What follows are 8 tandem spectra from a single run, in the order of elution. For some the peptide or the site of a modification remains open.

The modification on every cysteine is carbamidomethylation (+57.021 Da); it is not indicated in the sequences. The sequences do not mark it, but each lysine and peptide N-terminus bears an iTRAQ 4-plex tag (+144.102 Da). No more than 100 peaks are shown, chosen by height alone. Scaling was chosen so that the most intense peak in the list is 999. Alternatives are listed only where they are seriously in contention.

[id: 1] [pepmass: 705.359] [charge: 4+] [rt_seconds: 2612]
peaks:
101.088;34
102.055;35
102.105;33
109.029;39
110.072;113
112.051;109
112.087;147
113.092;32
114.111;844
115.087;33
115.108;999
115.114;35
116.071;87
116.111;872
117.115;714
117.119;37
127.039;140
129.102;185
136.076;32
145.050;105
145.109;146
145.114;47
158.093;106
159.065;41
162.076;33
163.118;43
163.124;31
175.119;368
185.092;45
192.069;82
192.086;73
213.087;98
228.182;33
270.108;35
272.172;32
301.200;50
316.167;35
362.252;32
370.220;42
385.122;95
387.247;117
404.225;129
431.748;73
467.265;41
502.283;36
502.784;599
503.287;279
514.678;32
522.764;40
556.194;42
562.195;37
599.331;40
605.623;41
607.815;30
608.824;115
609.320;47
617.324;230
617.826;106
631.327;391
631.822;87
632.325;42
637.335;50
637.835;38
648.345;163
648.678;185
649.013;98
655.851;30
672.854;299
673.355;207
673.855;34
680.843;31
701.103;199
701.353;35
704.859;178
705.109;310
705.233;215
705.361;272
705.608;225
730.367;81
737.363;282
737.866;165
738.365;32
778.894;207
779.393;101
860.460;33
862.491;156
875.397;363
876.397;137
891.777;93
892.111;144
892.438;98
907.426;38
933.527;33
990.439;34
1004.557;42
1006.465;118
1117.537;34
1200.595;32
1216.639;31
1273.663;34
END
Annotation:
m/z 102.055: immonium E
m/z 112.087: immonium R-NH3
m/z 113.092: immonium R-NH3 isotope
m/z 114.111: reporter ion
m/z 115.108: reporter ion
m/z 115.114: reporter ion
m/z 116.111: reporter ion
m/z 117.115: reporter ion
m/z 117.119: reporter ion
m/z 145.109: whole tag
m/z 158.093: y1-NH3
m/z 175.119: y1
m/z 185.092: internal PD-CO
m/z 213.087: internal PD
m/z 270.108: internal GPD
m/z 316.167: b4++
m/z 387.247: internal NK
m/z 404.225: y4
m/z 431.748: y7++
m/z 467.265: y8++
m/z 502.784: y9++
m/z 503.287: y9++ isotope
m/z 599.331: internal DNKP
m/z 608.824: y11++
m/z 631.327: b4
m/z 632.325: b4 isotope
m/z 637.335: y12++
m/z 637.835: y12++ isotope
m/z 648.345: y17+++
m/z 648.678: y17+++ isotope
m/z 649.013: y17+++ 2nd isotope
m/z 672.854: y13++
m/z 673.355: y13++ isotope
m/z 673.855: y13++ 2nd isotope
m/z 705.109: prec++++
m/z 705.361: prec++++ isotope
m/z 705.608: prec++++ 2nd isotope
m/z 730.367: y14++
m/z 737.363: b10++
m/z 737.866: b10++ isotope
m/z 738.365: b10++ 2nd isotope
m/z 778.894: y15++
m/z 779.393: y15++ isotope
m/z 862.491: y7
m/z 875.397: b6
m/z 876.397: b6 isotope
m/z 907.426: b14++
m/z 933.527: y8
m/z 1004.557: y9
m/z 1216.639: y11
m/z 1273.663: y12
Peptide call: QRSDEDNKPDAGPDAAGKESAAR picked at isotope +1
Match confidence: 99%

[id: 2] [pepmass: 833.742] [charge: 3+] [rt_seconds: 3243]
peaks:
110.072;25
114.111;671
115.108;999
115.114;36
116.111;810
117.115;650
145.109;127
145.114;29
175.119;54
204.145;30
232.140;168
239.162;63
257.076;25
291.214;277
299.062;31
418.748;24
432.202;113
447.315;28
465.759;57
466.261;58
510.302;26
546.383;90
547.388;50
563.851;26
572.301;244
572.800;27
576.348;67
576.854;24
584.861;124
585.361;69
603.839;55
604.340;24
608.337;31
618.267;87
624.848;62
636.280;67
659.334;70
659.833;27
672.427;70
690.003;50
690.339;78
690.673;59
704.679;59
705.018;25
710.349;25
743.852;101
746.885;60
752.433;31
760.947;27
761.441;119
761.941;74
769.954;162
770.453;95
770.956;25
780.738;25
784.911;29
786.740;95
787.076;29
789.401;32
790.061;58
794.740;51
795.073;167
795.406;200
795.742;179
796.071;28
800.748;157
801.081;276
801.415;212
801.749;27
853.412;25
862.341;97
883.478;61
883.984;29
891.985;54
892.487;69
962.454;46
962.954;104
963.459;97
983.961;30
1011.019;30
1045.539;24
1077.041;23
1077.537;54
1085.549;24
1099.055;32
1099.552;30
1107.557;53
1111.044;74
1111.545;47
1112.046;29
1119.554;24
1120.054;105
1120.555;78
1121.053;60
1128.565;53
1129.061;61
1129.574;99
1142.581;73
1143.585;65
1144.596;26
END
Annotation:
m/z 114.111: reporter ion
m/z 115.108: reporter ion
m/z 115.114: reporter ion
m/z 116.111: reporter ion
m/z 117.115: reporter ion
m/z 145.109: whole tag
m/z 204.145: a1
m/z 232.140: b1
m/z 291.214: y1
m/z 432.202: b3-H3PO4
m/z 447.315: y2
m/z 576.348: y8-NH3++
m/z 576.854: y8-NH3++ isotope
m/z 584.861: y8++
m/z 585.361: y8++ isotope
m/z 618.267: b5-H3PO4
m/z 672.427: y4
m/z 760.947: y11-H2O++
m/z 761.441: y11-NH3++
m/z 761.941: y11-NH3++ isotope
m/z 769.954: y11++
m/z 770.453: y11++ isotope
m/z 770.956: y11++ 2nd isotope
m/z 800.748: prec-H3PO4+++
m/z 801.081: prec-H3PO4+++ isotope
m/z 801.415: prec-H3PO4+++ 2nd isotope
m/z 801.749: prec-H3PO4+++ 3rd isotope
m/z 862.341: b7-H3PO4
m/z 883.478: y13-NH3++
m/z 883.984: y13-NH3++ isotope
m/z 891.985: y13++
m/z 892.487: y13++ isotope
Peptide call: SMS[Phospho]ADEDLQEPSRRPQRK picked at isotope +1
Match confidence: 95%

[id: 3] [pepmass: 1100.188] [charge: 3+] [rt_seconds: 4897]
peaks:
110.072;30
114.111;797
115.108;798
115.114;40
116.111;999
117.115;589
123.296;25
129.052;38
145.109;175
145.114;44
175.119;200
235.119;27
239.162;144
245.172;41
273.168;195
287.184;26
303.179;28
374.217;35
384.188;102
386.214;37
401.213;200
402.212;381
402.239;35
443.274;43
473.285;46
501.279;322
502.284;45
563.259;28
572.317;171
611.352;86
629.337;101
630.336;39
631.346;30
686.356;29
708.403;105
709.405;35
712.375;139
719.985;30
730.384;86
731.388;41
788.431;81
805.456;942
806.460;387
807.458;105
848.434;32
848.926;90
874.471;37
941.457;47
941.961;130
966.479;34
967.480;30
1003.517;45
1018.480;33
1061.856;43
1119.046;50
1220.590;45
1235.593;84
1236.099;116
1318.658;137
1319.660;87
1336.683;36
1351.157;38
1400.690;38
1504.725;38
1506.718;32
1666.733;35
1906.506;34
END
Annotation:
m/z 110.072: immonium H
m/z 114.111: reporter ion
m/z 115.108: reporter ion
m/z 115.114: reporter ion
m/z 116.111: reporter ion
m/z 117.115: reporter ion
m/z 145.109: whole tag
m/z 175.119: y1
m/z 235.119: internal PH
m/z 245.172: a1
m/z 273.168: b1
m/z 374.217: a2
m/z 384.188: y3-NH3
m/z 401.213: y3
m/z 402.212: b2
m/z 473.285: a3
m/z 501.279: b3
m/z 502.284: b3 isotope
m/z 572.317: b4
m/z 611.352: y5
m/z 629.337: b5
m/z 630.336: b5 isotope
m/z 631.346: internal PPPLPE
m/z 708.403: y6
m/z 709.405: y6 isotope
m/z 712.375: b6-H2O
m/z 730.384: b6
m/z 731.388: b6 isotope
m/z 788.431: y7-NH3
m/z 805.456: y7
m/z 806.460: y7 isotope
m/z 807.458: y7 2nd isotope
m/z 848.434: b14++
m/z 874.471: y8-H3PO4
m/z 941.457: b16++
m/z 941.961: b16++ isotope
m/z 1003.517: y9-H3PO4
m/z 1235.593: y22-H3PO4++
m/z 1236.099: y22-H3PO4++ isotope
m/z 1318.658: y12-H3PO4
m/z 1319.660: y12-H3PO4 isotope
m/z 1504.725: y14-H3PO4
Peptide call: QEVAGTPHSGAEKDADVSEES[Phospho]PPPLPER picked at isotope +1
Match confidence: 98%

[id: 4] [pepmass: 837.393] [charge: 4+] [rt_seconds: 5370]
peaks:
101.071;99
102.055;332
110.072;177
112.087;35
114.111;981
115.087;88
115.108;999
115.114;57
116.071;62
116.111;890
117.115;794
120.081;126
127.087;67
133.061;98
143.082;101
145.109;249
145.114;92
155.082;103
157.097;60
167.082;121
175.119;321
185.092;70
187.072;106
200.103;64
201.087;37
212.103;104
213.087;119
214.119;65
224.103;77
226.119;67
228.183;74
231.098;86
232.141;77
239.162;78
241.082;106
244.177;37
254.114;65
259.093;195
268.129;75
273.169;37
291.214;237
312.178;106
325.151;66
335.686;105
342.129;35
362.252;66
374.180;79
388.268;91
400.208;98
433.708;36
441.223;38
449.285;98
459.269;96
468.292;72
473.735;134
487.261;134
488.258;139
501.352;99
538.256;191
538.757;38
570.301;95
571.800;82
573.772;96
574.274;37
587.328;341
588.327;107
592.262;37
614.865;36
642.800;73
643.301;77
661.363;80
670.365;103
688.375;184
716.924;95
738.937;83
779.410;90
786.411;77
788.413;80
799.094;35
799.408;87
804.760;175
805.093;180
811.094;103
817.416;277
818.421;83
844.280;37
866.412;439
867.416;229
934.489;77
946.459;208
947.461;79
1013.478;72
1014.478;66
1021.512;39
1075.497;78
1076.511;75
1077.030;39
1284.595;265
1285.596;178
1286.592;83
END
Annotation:
m/z 101.071: immonium Q
m/z 102.055: immonium E
m/z 110.072: immonium H
m/z 112.087: immonium R-NH3
m/z 114.111: reporter ion
m/z 115.108: reporter ion
m/z 115.114: reporter ion
m/z 116.111: reporter ion
m/z 117.115: reporter ion
m/z 120.081: immonium F
m/z 145.109: whole tag
m/z 175.119: y1
m/z 214.119: internal AAA
m/z 273.169: b1
m/z 312.178: y2
m/z 433.708: y7++
m/z 441.223: y3
m/z 488.258: b3
m/z 570.301: b4-NH3
m/z 587.328: b4
m/z 588.327: b4 isotope
m/z 642.800: y11++
m/z 643.301: y11++ isotope
m/z 670.365: b5-H2O
m/z 688.375: b5
m/z 799.408: b6-H2O
m/z 817.416: b6
m/z 818.421: b6 isotope
m/z 866.412: y7
m/z 867.416: y7 isotope
m/z 946.459: b7
m/z 947.461: b7 isotope
m/z 1013.478: y8
m/z 1014.478: y8 isotope
m/z 1075.497: b8
m/z 1284.595: y11
m/z 1285.596: y11 isotope
m/z 1286.592: y11 2nd isotope
Peptide call: QSQVTEEEAAAAQTEGPSTPSSFPAQEEHR picked at isotope +3
Match confidence: 95%

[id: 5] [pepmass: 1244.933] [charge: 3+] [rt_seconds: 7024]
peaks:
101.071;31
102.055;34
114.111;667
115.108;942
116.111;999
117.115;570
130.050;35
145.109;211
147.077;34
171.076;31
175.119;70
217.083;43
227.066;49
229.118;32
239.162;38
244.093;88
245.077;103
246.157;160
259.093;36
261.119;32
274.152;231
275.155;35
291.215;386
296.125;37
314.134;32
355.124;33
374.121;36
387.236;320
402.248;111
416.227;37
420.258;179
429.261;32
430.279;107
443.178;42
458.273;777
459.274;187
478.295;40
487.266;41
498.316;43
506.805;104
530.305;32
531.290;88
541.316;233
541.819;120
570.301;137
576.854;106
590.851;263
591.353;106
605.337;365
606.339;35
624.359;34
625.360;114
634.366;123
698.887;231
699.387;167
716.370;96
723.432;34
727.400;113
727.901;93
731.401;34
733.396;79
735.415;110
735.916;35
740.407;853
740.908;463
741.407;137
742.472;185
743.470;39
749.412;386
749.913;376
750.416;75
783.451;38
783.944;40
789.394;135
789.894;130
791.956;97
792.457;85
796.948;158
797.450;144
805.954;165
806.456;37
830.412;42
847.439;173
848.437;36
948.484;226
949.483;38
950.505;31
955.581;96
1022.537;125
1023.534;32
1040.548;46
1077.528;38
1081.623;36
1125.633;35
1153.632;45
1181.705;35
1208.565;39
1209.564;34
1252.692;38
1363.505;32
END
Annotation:
m/z 101.071: immonium Q
m/z 102.055: immonium E
m/z 114.111: reporter ion
m/z 115.108: reporter ion
m/z 116.111: reporter ion
m/z 117.115: reporter ion
m/z 145.109: whole tag
m/z 217.083: internal SE
m/z 227.066: internal DE-H2O
m/z 229.118: internal ID
m/z 245.077: internal DE
m/z 246.157: a1
m/z 259.093: internal EE
m/z 274.152: b1
m/z 275.155: b1 isotope
m/z 291.215: y1
m/z 374.121: internal DEE
m/z 387.236: b2
m/z 402.248: y2-H2O
m/z 420.258: y2
m/z 430.279: a3
m/z 458.273: b3
m/z 459.274: b3 isotope
m/z 478.295: b6++
m/z 498.316: internal PQK
m/z 506.805: b7++
m/z 530.305: y3-H2O
m/z 531.290: y3-NH3
m/z 541.316: b8-H3PO4++
m/z 541.819: b8-H3PO4++ isotope
m/z 590.851: b9-H3PO4++
m/z 591.353: b9-H3PO4++ isotope
m/z 605.337: y4
m/z 606.339: y4 isotope
m/z 634.366: b10-H3PO4++
m/z 698.887: b11-H3PO4++
m/z 699.387: b11-H3PO4++ isotope
m/z 716.370: y5-NH3
m/z 733.396: y5
m/z 749.412: b12-H3PO4++
m/z 749.913: b12-H3PO4++ isotope
m/z 750.416: b12-H3PO4++ 2nd isotope
m/z 789.394: b12-H2O++
m/z 789.894: b12-H2O++ isotope
m/z 805.954: b13-H3PO4++
m/z 806.456: b13-H3PO4++ isotope
m/z 830.412: y6-NH3
m/z 847.439: y6
m/z 848.437: y6 isotope
m/z 948.484: y7
m/z 949.483: y7 isotope
m/z 955.581: b6
m/z 1077.528: y8
m/z 1081.623: b8-H3PO4
m/z 1208.565: y9
m/z 1209.564: y9 isotope
Peptide call: ELAPQKGS[Phospho]VSETIVIDDEEDMETNQGQEK picked at isotope +1
Match confidence: 98%

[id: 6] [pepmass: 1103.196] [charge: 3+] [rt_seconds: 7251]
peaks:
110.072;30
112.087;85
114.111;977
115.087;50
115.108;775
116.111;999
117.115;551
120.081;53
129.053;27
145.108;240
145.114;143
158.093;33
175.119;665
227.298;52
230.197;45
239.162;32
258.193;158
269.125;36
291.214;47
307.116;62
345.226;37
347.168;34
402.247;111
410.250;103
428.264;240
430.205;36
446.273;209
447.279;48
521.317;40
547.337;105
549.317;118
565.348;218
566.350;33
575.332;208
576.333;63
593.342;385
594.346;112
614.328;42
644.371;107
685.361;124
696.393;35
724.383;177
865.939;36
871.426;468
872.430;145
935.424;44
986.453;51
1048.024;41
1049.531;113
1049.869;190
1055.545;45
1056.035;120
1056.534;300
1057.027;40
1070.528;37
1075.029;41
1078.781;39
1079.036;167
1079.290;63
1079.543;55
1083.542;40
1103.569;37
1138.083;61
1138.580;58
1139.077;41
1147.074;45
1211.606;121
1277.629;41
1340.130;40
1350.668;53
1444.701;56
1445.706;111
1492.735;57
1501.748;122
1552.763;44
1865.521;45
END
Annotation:
m/z 112.087: immonium R-NH3
m/z 114.111: reporter ion
m/z 115.108: reporter ion
m/z 116.111: reporter ion
m/z 117.115: reporter ion
m/z 120.081: immonium F
m/z 145.108: whole tag
m/z 158.093: y1-NH3
m/z 175.119: y1
m/z 230.197: a1
m/z 258.193: b1
m/z 345.226: b2
m/z 347.168: y3
m/z 428.264: b3-H2O
m/z 430.205: y4-CH4SO
m/z 446.273: b3
m/z 447.279: b3 isotope
m/z 565.348: a4
m/z 566.350: a4 isotope
m/z 575.332: b4-H2O
m/z 576.333: b4-H2O isotope
m/z 593.342: b4
m/z 594.346: b4 isotope
m/z 614.328: y6-CH4SO
m/z 685.361: y7-CH4SO
m/z 696.393: a5
m/z 724.383: b5
m/z 871.426: y9-CH4SO
m/z 872.430: y9-CH4SO isotope
m/z 935.424: y9
m/z 986.453: y10-CH4SO
m/z 1070.528: prec-H3PO4+++
m/z 1138.083: b18-H3PO4++
m/z 1138.580: b18-H3PO4++ isotope
m/z 1139.077: b18-H3PO4++ 2nd isotope
Peptide call: LSTFMPVDERGS[Phospho]QEKLAN[Deamidated]GEAAIM[Oxidation]GDR
Match confidence: 55%
Close rivals: LSTFMPVDERGS[Phospho]QEKLANGEAAIM[Oxidation]GDR picked at isotope +1, probability 30%; other, probability 15%
A deamidated peptide is hard to tell from a heavier isotope of the unmodified one.

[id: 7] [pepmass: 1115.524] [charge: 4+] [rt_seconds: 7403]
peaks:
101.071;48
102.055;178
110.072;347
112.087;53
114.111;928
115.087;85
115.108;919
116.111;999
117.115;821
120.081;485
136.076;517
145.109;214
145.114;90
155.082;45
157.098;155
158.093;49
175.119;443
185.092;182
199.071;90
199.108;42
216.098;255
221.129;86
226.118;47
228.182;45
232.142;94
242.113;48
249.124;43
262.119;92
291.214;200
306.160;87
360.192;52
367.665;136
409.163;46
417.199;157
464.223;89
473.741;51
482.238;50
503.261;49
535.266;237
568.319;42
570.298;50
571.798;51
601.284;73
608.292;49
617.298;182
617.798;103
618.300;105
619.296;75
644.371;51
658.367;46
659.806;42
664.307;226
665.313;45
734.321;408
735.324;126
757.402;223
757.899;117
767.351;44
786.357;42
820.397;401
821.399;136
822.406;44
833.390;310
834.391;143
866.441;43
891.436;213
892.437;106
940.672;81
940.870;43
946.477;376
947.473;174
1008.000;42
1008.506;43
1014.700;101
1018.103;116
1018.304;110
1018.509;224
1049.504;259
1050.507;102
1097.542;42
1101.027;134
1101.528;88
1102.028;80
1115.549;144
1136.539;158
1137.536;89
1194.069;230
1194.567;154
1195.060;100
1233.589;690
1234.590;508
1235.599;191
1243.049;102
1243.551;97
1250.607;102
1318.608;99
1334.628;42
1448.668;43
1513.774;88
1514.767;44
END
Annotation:
m/z 101.071: immonium Q
m/z 102.055: immonium E
m/z 110.072: immonium H
m/z 112.087: immonium R-NH3
m/z 114.111: reporter ion
m/z 115.108: reporter ion
m/z 116.111: reporter ion
m/z 117.115: reporter ion
m/z 120.081: immonium F
m/z 136.076: immonium Y
m/z 145.109: whole tag
m/z 157.098: internal GV
m/z 158.093: y1-NH3
m/z 175.119: y1
m/z 185.092: internal PS
m/z 199.108: internal TP
m/z 216.098: internal NT
m/z 221.129: internal TF-CO
m/z 232.142: b1
m/z 242.113: internal PSG
m/z 249.124: internal TF
m/z 262.119: internal FN
m/z 306.160: y2
m/z 367.665: b5++
m/z 417.199: b6++
m/z 464.223: b3-H2O
m/z 473.741: b7++
m/z 482.238: b3
m/z 535.266: y4
m/z 601.284: b4-H2O
m/z 608.292: y12-H2O++
m/z 617.298: y12++
m/z 617.798: y12++ isotope
m/z 618.300: y12++ 2nd isotope
m/z 658.367: b9++
m/z 664.307: y5
m/z 665.313: y5 isotope
m/z 734.321: b5
m/z 735.324: b5 isotope
m/z 757.402: b11-H3PO4++
m/z 757.899: b11-H3PO4++ isotope
m/z 820.397: y7
m/z 821.399: y7 isotope
m/z 822.406: y7 2nd isotope
m/z 833.390: b6
m/z 834.391: b6 isotope
m/z 891.436: y8
m/z 892.437: y8 isotope
m/z 946.477: b7
m/z 947.473: b7 isotope
m/z 1008.000: b16-H3PO4++
m/z 1008.506: b16-H3PO4++ isotope
m/z 1049.504: y10
m/z 1050.507: y10 isotope
m/z 1101.027: b18-H3PO4++
m/z 1101.528: b18-H3PO4++ isotope
m/z 1102.028: b18-H3PO4++ 2nd isotope
m/z 1136.539: y11
m/z 1137.536: y11 isotope
m/z 1194.069: b20-H3PO4++
m/z 1194.567: b20-H3PO4++ isotope
m/z 1195.060: b20-H3PO4++ 2nd isotope
m/z 1233.589: y12
m/z 1234.590: y12 isotope
m/z 1235.599: y12 2nd isotope
m/z 1243.049: b20++
m/z 1243.551: b20++ isotope
m/z 1250.607: b21-H3PO4++
m/z 1334.628: y13
m/z 1448.668: y14
Peptide call: SYSHDVLPKES[Phospho]PSSTEADGELYTFNTPSGTAGVETQMR picked at isotope +2
Match confidence: 95%

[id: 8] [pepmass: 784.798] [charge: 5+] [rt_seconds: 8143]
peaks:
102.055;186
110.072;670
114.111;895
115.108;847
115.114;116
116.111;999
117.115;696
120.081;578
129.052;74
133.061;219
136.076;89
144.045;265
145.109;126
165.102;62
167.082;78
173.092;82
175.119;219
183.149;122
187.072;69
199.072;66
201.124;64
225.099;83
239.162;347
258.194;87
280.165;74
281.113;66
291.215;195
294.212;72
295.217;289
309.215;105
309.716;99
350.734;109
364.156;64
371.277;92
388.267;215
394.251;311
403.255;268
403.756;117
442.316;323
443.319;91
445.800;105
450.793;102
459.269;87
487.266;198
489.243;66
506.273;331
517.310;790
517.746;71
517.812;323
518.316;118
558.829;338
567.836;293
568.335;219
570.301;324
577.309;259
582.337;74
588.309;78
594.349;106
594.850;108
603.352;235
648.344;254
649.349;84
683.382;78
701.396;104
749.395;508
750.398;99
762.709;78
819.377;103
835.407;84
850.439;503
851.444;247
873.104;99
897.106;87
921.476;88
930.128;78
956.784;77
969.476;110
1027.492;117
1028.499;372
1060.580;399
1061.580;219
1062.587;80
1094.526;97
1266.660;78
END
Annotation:
m/z 102.055: immonium E
m/z 110.072: immonium H
m/z 114.111: reporter ion
m/z 115.108: reporter ion
m/z 115.114: reporter ion
m/z 116.111: reporter ion
m/z 117.115: reporter ion
m/z 120.081: immonium F
m/z 145.109: whole tag
m/z 173.092: internal TA
m/z 175.119: y1
m/z 187.072: internal AD
m/z 201.124: internal SL
m/z 225.099: internal HS
m/z 309.215: b3++
m/z 309.716: b3++ isotope
m/z 350.734: b4-H2O++
m/z 394.251: b5-H2O++
m/z 403.255: b5++
m/z 403.756: b5++ isotope
m/z 450.793: b6-H2O++
m/z 489.243: y4-NH3
m/z 506.273: y4
m/z 517.310: b7++
m/z 517.812: b7++ isotope
m/z 518.316: b7++ 2nd isotope
m/z 558.829: b8-H2O++
m/z 567.836: b8++
m/z 568.335: b8++ isotope
m/z 577.309: y5
m/z 594.349: b9-H2O++
m/z 594.850: b9-H2O++ isotope
m/z 603.352: b9++
m/z 648.344: y6
m/z 649.349: y6 isotope
m/z 749.395: y7
m/z 750.398: y7 isotope
m/z 850.439: y8
m/z 851.444: y8 isotope
m/z 1060.580: y10
m/z 1061.580: y10 isotope
m/z 1062.587: y10 2nd isotope
m/z 1266.660: y12-H3PO4
Peptide call: KSLTSLDTALAELRDNHSQADHS[Phospho]PLTTAAPFSR picked at isotope +1
Match confidence: 75%
Close rivals: KSLTSLDTALAELRDNHS[Phospho]QADHSPLTTAAPFSR picked at isotope +1, probability 5%; other, probability 20%
The peaks do not settle the modification site.

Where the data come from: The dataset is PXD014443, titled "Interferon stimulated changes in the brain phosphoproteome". Sampled organism(s): Mus musculus. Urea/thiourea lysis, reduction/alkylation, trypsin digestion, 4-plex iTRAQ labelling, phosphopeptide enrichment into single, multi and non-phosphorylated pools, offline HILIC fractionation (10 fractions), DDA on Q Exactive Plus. Conditions of this sample: material: primary astrocytes; extract: singly phosphorylated peptides; fraction: 2. The digest was prepared with trypsin.